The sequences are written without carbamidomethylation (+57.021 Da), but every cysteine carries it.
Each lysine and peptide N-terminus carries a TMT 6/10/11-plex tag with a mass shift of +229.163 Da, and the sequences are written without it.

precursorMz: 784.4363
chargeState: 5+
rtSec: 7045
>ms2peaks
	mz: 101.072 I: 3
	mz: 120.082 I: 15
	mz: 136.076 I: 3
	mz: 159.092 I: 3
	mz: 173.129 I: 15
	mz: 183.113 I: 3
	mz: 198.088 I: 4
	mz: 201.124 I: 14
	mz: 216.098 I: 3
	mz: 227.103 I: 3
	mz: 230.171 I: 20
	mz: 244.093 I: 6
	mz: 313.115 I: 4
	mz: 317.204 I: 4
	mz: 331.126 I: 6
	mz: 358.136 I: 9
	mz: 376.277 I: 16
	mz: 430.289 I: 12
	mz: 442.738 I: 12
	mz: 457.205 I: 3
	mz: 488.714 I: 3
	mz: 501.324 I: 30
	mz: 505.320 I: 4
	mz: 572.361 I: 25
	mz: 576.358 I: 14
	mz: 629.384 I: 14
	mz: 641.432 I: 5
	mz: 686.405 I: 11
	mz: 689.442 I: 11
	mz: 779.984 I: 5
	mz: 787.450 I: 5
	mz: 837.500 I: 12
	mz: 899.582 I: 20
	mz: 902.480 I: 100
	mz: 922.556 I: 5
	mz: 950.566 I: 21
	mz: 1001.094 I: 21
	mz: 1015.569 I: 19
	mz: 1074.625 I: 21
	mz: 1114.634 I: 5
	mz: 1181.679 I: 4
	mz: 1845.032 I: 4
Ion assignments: 376.277 -> y1, 505.320 -> y2, 576.358 -> y3, 689.442 -> y4, 899.582 -> y6, 641.432 -> y9++, 779.984 -> y11++, 950.566 -> y15++, 1001.094 -> y16++, 1074.625 -> y17++, 317.204 -> b1, 430.289 -> b2, 501.324 -> b3, 572.361 -> b4, 629.384 -> b5, 686.405 -> b6, 787.450 -> b7, 902.480 -> b8, 1015.569 -> b9, 1114.634 -> b10, 173.129 -> internal-VT-CO, 183.113 -> internal-VT-H2O, 198.088 -> internal-GGT-H2O, 201.124 -> internal-VT, 216.098 -> internal-GGT, 244.093 -> internal-DGA, 331.126 -> internal-GGTD, 358.136 -> internal-DGAN, 120.082 -> imm F, 136.076 -> imm Y, 230.171 -> whole tag
Candidate: SIAAGGTDIVTVDGANVFTGGLNNYLLRPIIAEK (almost certain)
Modifications: only the fixed ones
Chemical formula: C170[13C]8H291N43[15N]2O53
Theoretical neutral mass: 3917.1668 Da
Error: -5.5 ppm
Intensity explained: 89%
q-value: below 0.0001
From protein: Serotransferrin (tfa, B8JL43)
Organism: Danio rerio
Residues the ladder does not order: T11-V17, G20-N23, N24-Y25, L26-R28, P29-I30

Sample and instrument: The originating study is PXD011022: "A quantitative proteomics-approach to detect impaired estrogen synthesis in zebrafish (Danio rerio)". Source species: Danio rerio. Digest: trypsin. The measurements were made on Q Exactive.